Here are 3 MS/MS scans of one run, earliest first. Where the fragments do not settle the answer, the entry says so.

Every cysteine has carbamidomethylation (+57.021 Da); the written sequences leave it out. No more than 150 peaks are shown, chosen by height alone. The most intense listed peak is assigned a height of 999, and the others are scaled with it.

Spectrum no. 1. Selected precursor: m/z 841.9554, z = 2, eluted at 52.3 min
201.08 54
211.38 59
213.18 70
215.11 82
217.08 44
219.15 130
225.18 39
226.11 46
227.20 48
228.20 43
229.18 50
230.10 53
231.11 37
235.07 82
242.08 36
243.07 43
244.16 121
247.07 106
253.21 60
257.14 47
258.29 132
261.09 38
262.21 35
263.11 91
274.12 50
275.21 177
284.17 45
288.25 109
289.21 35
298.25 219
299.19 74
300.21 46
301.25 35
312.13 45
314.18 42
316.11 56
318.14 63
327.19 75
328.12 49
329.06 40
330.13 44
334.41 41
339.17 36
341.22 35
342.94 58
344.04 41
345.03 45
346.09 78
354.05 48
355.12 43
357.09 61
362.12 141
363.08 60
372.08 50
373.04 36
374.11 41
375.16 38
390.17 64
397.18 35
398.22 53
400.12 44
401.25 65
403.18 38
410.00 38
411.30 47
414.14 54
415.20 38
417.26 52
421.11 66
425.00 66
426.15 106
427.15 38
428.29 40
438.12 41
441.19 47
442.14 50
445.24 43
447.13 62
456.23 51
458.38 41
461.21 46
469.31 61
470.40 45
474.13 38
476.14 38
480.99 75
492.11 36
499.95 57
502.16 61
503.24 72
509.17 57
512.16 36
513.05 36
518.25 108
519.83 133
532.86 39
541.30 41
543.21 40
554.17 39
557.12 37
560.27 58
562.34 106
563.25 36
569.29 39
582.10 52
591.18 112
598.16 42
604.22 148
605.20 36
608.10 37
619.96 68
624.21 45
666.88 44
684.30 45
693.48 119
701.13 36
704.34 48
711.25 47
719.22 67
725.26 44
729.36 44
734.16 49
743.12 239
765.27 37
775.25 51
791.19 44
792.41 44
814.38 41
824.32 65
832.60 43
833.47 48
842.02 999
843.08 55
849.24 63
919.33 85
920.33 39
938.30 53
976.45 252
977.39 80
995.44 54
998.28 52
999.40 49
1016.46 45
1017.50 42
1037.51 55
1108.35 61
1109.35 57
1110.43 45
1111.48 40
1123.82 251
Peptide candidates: unknown

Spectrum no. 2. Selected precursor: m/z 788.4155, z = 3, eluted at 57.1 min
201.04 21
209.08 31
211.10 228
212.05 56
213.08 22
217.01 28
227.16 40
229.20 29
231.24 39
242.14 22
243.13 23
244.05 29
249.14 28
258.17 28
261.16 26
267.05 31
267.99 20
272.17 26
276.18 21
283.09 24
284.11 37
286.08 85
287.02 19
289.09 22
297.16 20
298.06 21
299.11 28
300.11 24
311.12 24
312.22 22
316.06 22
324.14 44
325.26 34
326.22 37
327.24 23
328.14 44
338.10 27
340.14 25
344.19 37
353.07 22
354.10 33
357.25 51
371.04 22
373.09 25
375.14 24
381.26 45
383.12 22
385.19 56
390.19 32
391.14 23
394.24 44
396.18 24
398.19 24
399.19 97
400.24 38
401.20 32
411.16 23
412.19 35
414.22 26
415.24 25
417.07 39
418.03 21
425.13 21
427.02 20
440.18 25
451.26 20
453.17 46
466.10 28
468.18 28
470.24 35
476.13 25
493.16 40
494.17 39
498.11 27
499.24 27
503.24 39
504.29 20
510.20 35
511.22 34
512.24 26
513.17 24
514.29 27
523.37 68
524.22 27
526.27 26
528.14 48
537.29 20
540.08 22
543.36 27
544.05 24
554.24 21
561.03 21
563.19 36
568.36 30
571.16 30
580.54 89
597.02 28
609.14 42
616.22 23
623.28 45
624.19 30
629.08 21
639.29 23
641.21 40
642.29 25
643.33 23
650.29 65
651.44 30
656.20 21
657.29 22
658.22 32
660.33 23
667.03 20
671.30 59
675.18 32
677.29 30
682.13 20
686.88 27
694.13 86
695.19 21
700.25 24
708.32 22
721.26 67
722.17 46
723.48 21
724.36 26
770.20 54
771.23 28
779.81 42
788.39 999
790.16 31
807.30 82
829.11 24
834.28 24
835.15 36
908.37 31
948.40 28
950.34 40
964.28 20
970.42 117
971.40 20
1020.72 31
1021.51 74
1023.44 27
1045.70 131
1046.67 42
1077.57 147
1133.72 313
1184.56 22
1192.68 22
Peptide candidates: {"QAQTVIVGTGTDFPNIAFLNEK": "confident"}
Fragment ions: 1045.70 [y9], 399.19 [b8^2+], 721.26 [y6], 650.29 [y5], 528.14 [b5], 623.28 [b6-H2O], 328.14 [b3], 1046.67 [y9 M+1], 641.21 [b6], 503.24 [y4], 510.20 [b5-H2O], 390.19 [y3], 651.44 [y5 M+1], 948.40 [y8], 834.28 [y7], 411.16 [b4-H2O], 1192.68 [y10], 276.18 [y2]

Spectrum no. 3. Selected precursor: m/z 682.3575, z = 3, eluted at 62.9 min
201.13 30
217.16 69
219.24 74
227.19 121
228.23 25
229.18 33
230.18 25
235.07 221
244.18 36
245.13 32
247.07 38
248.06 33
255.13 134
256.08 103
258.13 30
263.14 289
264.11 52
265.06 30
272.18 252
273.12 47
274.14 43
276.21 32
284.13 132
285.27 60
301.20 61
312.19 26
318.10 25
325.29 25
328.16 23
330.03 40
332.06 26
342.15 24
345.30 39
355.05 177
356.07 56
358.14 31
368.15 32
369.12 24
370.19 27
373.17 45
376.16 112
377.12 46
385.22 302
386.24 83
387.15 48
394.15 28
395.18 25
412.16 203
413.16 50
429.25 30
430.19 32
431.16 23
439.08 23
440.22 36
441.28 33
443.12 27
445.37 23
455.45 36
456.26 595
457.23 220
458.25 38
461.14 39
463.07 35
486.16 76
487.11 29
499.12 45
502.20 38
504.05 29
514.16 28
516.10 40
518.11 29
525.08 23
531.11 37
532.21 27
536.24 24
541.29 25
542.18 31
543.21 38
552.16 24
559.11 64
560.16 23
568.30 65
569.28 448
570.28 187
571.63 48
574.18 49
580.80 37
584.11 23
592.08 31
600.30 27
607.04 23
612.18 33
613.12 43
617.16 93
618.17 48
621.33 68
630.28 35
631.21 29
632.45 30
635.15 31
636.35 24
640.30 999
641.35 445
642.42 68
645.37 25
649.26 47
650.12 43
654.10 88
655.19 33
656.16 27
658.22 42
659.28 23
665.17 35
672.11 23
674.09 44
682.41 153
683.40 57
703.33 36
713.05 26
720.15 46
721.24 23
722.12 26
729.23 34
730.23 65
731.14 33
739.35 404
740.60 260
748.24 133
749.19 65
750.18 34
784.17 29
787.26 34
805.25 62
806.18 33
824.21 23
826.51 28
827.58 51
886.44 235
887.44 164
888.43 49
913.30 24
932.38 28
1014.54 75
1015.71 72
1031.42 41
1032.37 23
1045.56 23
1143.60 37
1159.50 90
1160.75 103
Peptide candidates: {"MMISEGVGPEQFVALALPR": "confident"}
Fragment ions: 640.30 [y6], 456.26 [y4], 569.28 [y5], 641.35 [y6 M+1], 739.35 [y7], 385.22 [y3], 263.14 [b2], 272.18 [y2], 886.44 [y8], 235.07 [a2], 457.23 [y4 M+1], 570.28 [y5 M+1], 255.13 [y2-NH3], 748.24 [b7], 376.16 [b3], 1159.50 [b11], 654.10 [b12^2+], 386.24 [y3 M+1], 1014.54 [y9], 749.19 [b7 M+1], 805.25 [b8], 1031.42 [b10], 1143.60 [y10], 463.07 [b4], 806.18 [b8 M+1], 1032.37 [b10 M+1]

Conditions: The material is from Bacillus subtilis subsp. subtilis NCIB 3610 = ATCC 6051 = DSM 10. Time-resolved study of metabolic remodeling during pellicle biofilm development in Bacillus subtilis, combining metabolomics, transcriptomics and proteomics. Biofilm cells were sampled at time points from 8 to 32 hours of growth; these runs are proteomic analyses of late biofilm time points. Experimental condition: strain: NCIB 3610; material: pellicle biofilm cells; time: 32 h. The peptides result from digestion with trypsin. Ions fragmented via HCD. The fragment scans are low resolution (about ±0.5 m/z).